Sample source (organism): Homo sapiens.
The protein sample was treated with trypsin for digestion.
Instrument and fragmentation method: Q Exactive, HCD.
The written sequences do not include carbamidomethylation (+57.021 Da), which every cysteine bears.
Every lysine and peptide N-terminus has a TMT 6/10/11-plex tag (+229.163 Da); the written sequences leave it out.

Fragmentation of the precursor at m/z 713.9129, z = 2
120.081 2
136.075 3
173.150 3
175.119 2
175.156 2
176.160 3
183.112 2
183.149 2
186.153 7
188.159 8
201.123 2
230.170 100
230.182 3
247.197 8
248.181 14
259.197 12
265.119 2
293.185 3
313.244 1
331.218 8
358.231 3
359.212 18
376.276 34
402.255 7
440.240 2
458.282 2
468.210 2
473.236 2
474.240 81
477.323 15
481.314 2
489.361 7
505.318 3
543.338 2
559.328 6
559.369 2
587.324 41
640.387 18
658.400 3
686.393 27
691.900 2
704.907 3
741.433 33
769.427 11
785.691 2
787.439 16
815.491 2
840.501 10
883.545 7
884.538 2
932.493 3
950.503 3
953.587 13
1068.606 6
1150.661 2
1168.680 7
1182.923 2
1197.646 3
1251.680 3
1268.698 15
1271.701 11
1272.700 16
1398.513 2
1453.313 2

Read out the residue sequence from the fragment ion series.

With m/z 713.9129 and charge 2+, the precursor has a neutral mass of 1425.811 Da.

y ions in order from the C-terminus, measured from water plus a proton (19.018):
y1 376.276: +357.258 = K(+229.16)
y2 477.323: +101.047 = T
y3 640.387: +163.064 = Y
y4 741.433: +101.046 = T
y5 840.501: +99.068 = V
y6 953.587: +113.086 = L/I
y7 1068.606: +115.019 = D
Beyond the last y ion, up to the whole peptide (MH+): 358.21 = E with the terminal +229.16

b series read N-terminus first; origin at a proton (1.007):
b1 359.212: +358.205 = E with the terminal +229.16
b2 474.240: +115.028 = D
b3 587.324: +113.084 = L/I
b4 686.393: +99.069 = V
b5 787.439: +101.046 = T
b6 950.503: +163.064 = Y
How far from the last b ion to MH+ minus water? 458.30 = a gap that may be K(+229.16) + T (this step gives no order)

Assigned peptide EDLVTYTK, theoretical mass 1425.812 Da. Note that the steps do not separate L from I.

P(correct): 99%
Fragment assignments: 136.075 [imm Y], 183.112 [int VT-H2O], 201.123 [int VT], 230.170 [whole tag], 265.119 [int TY], 331.218 [a1], 359.212 [b1], 376.276 [y1], 474.240 [b2], 477.323 [y2], 559.328 [a3], 587.324 [b3], 640.387 [y3], 658.400 [a4], 686.393 [b4], 704.907 [precursor-H2O 2+], 741.433 [y4], 769.427 [b5-H2O], 787.439 [b5], 840.501 [y5], 932.493 [b6-H2O], 950.503 [b6], 953.587 [y6], 1068.606 [y7]